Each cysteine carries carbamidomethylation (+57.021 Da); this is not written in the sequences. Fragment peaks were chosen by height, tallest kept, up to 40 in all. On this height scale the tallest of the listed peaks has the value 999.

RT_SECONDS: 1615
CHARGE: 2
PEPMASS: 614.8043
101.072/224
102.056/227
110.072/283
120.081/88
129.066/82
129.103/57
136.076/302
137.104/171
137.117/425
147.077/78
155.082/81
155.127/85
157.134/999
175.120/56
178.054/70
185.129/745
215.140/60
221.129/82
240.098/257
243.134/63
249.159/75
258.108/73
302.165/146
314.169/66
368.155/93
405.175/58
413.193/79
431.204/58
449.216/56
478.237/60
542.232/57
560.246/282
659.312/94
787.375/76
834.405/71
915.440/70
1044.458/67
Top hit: ALEQQVEEM[+15.9949]K[+8.0142]
Estimated probability: 99%
Modifications: oxidation on M9 and a heavy SILAC label on K10
Formula: C44[13C]6H85N11[15N]2O20S
Monoisotopic mass: 1227.5897 Da
Mass error: +3.6 ppm
Share of listed intensity explained: 71%
Backbone bonds with an ion: 8 of 9
Protein: Myosin-9 (MYH9, P35579)
Protein positions: 1529-1538
Observed mass: 1227.594 Da
Residues whose order the peaks leave open: A1-L2
Labelled peaks: 157.134 [a2], 185.129 [b2], 137.117 [y1-H2O], 560.246 [y4], 240.098 [internal EQ-H2O], 102.056 [immonium E], 101.072 [immonium Q], 302.165 [y2], 659.312 [y5], 155.127 [y1], 413.193 [y3-H2O], 787.375 [y6], 258.108 [internal EQ], 915.440 [y7], 1044.458 [y8], 314.169 [b3], 243.134 [internal LE], 215.140 [internal LE-CO], 431.204 [y3], 542.232 [y4-H2O], 449.216 [y7-H2O++]

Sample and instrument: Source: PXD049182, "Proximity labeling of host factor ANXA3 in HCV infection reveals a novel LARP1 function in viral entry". Recorded for this sample: organism: Homo sapiens; hepatitis C virus; strain: Huh7.5; material: cell lysate streptavidin pull-down; extract: biotinylated proteins, streptavidin enrichment, in-gel trypsin digest. Proteolysis: trypsin. The fragmentation method was HCD, and the measurements were made on Q Exactive.